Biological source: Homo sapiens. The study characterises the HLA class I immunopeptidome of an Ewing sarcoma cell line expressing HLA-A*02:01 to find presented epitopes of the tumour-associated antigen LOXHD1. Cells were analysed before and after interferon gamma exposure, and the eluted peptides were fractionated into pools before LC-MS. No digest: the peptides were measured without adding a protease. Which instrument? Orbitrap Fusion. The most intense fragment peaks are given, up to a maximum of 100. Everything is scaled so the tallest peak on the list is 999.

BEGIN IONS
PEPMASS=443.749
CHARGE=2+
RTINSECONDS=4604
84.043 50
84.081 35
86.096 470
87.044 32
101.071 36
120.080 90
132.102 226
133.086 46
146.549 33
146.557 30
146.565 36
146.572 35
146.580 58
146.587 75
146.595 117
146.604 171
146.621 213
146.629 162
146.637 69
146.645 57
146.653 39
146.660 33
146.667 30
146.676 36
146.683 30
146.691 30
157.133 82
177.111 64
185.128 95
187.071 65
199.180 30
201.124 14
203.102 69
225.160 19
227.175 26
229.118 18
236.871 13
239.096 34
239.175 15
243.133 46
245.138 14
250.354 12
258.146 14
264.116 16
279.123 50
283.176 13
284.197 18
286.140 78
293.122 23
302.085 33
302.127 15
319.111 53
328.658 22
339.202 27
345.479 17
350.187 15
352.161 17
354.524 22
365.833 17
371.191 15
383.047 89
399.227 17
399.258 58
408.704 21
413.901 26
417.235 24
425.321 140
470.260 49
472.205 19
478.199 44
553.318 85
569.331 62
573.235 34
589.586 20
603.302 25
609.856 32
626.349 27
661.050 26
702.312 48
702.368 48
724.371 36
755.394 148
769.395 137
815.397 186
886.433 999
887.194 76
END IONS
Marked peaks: 84.04 Imm-E-H2O, 86.10 Imm-L/I, 132.10 y1, 157.13 a2, 185.13 b2, 243.13 y2-H2O, 284.20 b3, 286.14 int(VGE), 399.23 y4-H2O, 417.24 y4, 470.26 b5, 569.33 b6, 603.30 y6, 626.35 b7, 702.37 y7, 755.39 b8
Candidate: ALVGEVGEL
Match confidence: confident
Mods: none | Explained intensity: 25% | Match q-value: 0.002 | Protein match: dCTP pyrophosphatase 1 (DCTPP1, Q9H773) | Protein positions: 59-67 | Taxon: Homo sapiens | Order not shown by the fragments: A1-L2, G4-E5